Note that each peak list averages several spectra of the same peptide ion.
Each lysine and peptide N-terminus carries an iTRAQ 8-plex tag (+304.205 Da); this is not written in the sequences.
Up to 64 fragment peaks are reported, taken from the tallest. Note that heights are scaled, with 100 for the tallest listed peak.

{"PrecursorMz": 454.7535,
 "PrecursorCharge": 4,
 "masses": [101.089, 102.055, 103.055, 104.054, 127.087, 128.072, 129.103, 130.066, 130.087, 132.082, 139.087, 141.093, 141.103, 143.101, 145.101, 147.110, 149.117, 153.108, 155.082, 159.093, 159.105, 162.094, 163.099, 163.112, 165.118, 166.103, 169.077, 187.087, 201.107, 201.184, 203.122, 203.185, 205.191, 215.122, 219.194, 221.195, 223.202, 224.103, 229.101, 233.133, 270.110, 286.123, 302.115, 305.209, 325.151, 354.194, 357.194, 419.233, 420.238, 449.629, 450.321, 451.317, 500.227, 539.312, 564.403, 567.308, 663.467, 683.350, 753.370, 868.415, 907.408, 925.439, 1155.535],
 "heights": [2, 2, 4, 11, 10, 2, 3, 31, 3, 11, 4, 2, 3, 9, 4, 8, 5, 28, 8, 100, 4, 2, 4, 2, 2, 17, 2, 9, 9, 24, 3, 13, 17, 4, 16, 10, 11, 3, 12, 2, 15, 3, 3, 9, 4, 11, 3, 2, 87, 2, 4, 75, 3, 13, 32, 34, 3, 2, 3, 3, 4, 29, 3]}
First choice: DFWDGPMVIK
Posterior probability: 99%
Modifications: only the fixed ones | Source protein: L-lactate dehydrogenase (lldD, P33232) | Position in protein: 242-251 | Protein's organism: Escherichia coli | Residues the ladder does not order: W3-D4, P6-M7
Labelled peaks:
- immonium M, 104.05
- internal GP-28, 127.09
- internal GP, 155.08
- immonium W, 159.09
- internal PM-28, 201.11
- internal PM, 229.10
- internal DGP, 270.11
- internal GPM, 286.12
- internal WD, 302.12
- whole tag, 305.21
- b1, 420.24
- y1, 451.32
- a2, 539.31
- y2, 564.40
- b2, 567.31
- y3, 663.47
- b4, 868.42
- b5, 925.44

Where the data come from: This one is from Escherichia coli. MS/MS fragmentation: HCD.